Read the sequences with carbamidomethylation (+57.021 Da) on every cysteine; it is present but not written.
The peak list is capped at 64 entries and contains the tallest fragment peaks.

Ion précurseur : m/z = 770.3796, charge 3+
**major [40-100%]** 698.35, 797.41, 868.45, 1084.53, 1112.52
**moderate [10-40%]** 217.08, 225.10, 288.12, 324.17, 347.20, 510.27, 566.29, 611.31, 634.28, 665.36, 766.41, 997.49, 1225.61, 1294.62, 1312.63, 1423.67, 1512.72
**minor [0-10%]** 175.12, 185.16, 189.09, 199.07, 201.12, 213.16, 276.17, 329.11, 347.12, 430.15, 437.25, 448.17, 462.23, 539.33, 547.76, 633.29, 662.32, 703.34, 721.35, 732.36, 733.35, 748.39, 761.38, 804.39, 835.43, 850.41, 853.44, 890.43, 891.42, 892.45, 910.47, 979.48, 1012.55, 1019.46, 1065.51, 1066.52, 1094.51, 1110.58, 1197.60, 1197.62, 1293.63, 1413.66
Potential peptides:
* SHVLEVTSGSDISEAVSTYATR | confident, 99%
Elemental formula: C97H157N27O38; Mass error: -0.6 ppm; Matched intensity: 87%; Backbone bonds with an ion: 20 of 21; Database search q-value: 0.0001; Residues whose order the peaks leave open: S1-H2
Fragment annotation: 175.12 y1, 185.16 VL-CO internal, 189.09 TS internal, 199.07 SE-H2O internal, 201.12 VT internal, 213.16 VL internal, 217.08 SE internal, 225.10 b2, 276.17 y2, 288.12 SEA internal, 324.17 b3, 347.12 SGSD internal, 347.20 y3, 437.25 b4, 510.27 y4, 547.76 b11-H2O++, 566.29 b5, 611.31 y5, 665.36 b6, 698.35 y6, 721.35 b14++, 748.39 b7-H2O, 766.41 b7, 797.41 y7, 835.43 b8-H2O, 853.44 b8, 868.45 y8, 892.45 b9-H2O, 910.47 b9, 979.48 b10-H2O, 997.49 b10, 1066.52 y10-H2O, 1084.53 y10, 1094.51 b11-H2O, 1112.52 b11, 1197.60 y11, 1225.61 b12, 1294.62 b13-H2O, 1312.63 b13, 1423.67 b14-H2O, 1512.72 b15

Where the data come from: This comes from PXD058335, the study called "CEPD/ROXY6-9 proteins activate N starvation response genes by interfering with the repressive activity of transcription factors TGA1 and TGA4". organism=Arabidopsis thaliana. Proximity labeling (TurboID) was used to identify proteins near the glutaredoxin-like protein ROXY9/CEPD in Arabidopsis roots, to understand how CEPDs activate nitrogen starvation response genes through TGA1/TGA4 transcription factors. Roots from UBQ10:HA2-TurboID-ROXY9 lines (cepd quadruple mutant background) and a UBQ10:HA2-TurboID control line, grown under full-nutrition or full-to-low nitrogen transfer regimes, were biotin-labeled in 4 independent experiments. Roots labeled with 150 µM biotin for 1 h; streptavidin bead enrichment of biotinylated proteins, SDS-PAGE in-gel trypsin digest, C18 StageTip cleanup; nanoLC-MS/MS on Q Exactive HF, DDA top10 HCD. Recorded for this sample: strain: Col-0; material: root; treatment: biotin 150 µM, 1 h; extract: streptavidin pull-down of biotinylated proteins. Protease for the digest: trypsin. Instrument of acquisition: Q Exactive HF. Processing: isotope clusters collapsed and converted to charge 1; other peaks left as measured.